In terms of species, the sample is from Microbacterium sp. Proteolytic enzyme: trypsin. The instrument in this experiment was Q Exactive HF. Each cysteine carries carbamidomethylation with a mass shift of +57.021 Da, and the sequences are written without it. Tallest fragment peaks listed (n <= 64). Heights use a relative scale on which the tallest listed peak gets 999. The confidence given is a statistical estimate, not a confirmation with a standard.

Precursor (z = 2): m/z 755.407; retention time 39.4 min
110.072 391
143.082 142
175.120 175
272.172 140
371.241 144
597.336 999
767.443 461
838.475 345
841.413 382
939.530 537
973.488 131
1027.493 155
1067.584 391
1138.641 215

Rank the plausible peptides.
AATQAQTAGLPEVPR (0.99)

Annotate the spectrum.
143.082 is b2, 175.120 is y1, 272.172 is y2, 371.241 is y3, 597.336 is y5, 767.443 is y7, 838.475 is y8, 939.530 is y9, 1067.584 is y10, 1138.641 is y11

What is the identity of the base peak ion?
It is y5 at m/z 597.336: the last 5 residues (PEVPR), charge 1+.

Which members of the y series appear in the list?
y1, y2, y3, y5, y7, y8, y9, y10 and y11.

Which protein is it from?
histidine kinase (F6W70_11285, A0AAD3ZY26, Microbacterium maritypicum), residues 59 to 73 (other genes whose proteins hold it: 1).